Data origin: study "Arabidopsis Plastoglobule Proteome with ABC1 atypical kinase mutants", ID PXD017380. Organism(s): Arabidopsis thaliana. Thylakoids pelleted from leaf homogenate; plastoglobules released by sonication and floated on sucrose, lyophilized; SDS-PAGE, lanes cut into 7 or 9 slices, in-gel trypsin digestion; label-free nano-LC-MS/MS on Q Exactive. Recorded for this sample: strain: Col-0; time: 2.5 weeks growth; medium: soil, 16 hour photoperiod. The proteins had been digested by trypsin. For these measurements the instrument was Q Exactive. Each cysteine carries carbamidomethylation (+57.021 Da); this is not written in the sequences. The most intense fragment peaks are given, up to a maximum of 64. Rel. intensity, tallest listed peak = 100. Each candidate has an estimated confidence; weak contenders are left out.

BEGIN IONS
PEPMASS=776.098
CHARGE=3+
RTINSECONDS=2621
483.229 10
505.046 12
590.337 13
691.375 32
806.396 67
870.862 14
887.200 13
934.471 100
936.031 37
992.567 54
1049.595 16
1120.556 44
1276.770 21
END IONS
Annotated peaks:
mz,ion
590.337,y6
691.375,y7
806.396,y8
934.471,y9
936.031,y18^2
1049.595,y20^2
1120.556,y11
Proposed peptides:
* IDLNPIRGLLTSVQDTASSVAR [90%]
Mods: none | Chemical formula: C99H172N30O34 | Explained intensity: 71% | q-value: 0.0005 | Precursor neutral mass: 2325.272 Da | Order not fixed by the main ion series: I1-D2, L3-N4, P5-T11, S12-V13, A17-R22